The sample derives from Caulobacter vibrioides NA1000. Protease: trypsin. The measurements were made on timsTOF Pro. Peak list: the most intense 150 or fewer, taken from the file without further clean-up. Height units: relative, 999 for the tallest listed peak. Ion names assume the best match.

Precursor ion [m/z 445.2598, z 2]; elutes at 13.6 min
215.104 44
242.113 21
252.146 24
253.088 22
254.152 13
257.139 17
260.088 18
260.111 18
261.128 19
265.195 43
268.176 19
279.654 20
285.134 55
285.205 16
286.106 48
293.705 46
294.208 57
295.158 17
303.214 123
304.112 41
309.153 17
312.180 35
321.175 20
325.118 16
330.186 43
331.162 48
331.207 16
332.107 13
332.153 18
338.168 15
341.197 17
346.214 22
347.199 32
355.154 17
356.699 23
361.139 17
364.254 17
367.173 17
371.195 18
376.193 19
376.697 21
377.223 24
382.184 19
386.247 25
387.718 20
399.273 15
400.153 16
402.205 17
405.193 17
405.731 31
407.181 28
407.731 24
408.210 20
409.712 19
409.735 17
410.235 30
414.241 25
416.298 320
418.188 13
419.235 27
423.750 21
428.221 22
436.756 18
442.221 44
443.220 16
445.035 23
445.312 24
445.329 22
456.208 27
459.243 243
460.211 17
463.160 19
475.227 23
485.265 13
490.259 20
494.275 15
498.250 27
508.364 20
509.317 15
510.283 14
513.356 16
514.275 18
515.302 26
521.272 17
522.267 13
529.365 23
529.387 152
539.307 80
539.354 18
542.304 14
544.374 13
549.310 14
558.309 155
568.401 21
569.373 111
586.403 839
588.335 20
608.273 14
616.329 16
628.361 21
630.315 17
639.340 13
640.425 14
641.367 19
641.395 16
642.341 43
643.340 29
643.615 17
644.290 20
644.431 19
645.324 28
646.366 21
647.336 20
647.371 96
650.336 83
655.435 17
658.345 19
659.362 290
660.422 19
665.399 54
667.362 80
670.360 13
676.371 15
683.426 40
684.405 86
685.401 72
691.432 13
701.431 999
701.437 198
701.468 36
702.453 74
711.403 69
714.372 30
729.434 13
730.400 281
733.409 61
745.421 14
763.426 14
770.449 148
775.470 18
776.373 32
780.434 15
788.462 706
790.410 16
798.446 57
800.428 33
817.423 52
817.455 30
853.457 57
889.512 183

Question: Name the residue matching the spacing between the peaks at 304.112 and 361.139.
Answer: The gap is 57.027, which matches glycine (G), residue mass 57.021.

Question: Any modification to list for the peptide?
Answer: The answer is no.

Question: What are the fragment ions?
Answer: 303.214 is y2 +KR | 416.298 is y3 +L | 529.387 is y4 +L | 265.195 is y4 2+ | 586.403 is y5 +G | 293.705 is y5 2+ | 701.431 is y6 +D | 788.462 is y7 +S | 304.112 is b3 +TSD | 361.139 is b4 +G | 285.205 is y2-H2O | 399.273 is y3-NH3 | 569.373 is y5-NH3 | 683.426 is y6-H2O | 684.405 is y6-NH3 | 770.449 is y7-H2O | 286.106 is b3-H2O | 456.208 is b5-H2O | 889.512 is prec | 260.088 is internal SDG

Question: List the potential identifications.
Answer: TSDGLLKR
Estimated probability: 99%
Looks chimeric with: ASATVFHR, charge 2, m/z 444.74; its peaks: 312.180 is y2 | 331.162 is b4 | 459.243 is y3 | 659.362 is y5 | 730.400 is y6